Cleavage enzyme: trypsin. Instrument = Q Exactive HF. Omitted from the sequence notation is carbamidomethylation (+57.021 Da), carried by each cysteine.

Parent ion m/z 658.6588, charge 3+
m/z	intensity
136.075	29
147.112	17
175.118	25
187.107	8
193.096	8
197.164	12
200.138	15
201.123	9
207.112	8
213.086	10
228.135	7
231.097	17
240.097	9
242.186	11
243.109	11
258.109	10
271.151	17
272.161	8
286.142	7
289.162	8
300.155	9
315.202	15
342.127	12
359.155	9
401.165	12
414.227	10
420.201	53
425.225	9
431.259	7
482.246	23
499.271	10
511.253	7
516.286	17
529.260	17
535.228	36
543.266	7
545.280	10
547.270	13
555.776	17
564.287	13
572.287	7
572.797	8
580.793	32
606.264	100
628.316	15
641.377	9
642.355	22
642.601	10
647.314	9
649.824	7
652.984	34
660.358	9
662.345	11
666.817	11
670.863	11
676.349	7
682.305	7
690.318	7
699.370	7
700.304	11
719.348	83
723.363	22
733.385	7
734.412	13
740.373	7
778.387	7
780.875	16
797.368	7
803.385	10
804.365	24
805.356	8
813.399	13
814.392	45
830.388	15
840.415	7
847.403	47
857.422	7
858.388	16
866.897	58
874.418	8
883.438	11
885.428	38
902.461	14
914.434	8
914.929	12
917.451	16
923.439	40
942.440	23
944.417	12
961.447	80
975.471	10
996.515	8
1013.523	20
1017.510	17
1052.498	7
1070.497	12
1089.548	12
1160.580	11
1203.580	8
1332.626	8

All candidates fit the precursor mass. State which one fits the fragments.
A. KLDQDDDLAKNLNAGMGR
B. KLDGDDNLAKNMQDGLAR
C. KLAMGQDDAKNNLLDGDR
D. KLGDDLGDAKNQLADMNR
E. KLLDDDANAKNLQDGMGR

Candidate D.

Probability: 0.99
Identified fragments: y1+ 175.118, int AK 200.138, b2+ 242.186, int NQ 243.109, y2-H2O+ 271.151, y2+ 289.162, int LAD 300.155, int LGDD 401.165, y3+ 420.201, b5-H2O+ 511.253, b5+ 529.260, y4+ 535.228, y9++ 545.280, b11-NH3++ 555.776, b11++ 564.287, y10-NH3++ 572.287, y10++ 580.793, y5+ 606.264, b12++ 628.316, prec-NH3+++ 652.984, y12++ 666.817, b13-NH3++ 676.349, b7+ 699.370, y6+ 719.348, y13++ 723.363, y14++ 780.875, b8-NH3+ 797.368, b8+ 814.392, y7-NH3+ 830.388, y7+ 847.403, y16-NH3++ 858.388, y16++ 866.897, b9+ 885.428, y17-H2O++ 914.434, y17-NH3++ 914.929, y17++ 923.439, y8-NH3+ 944.417, y8+ 961.447, b10+ 1013.523, y9+ 1089.548, y10+ 1160.580, y12+ 1332.626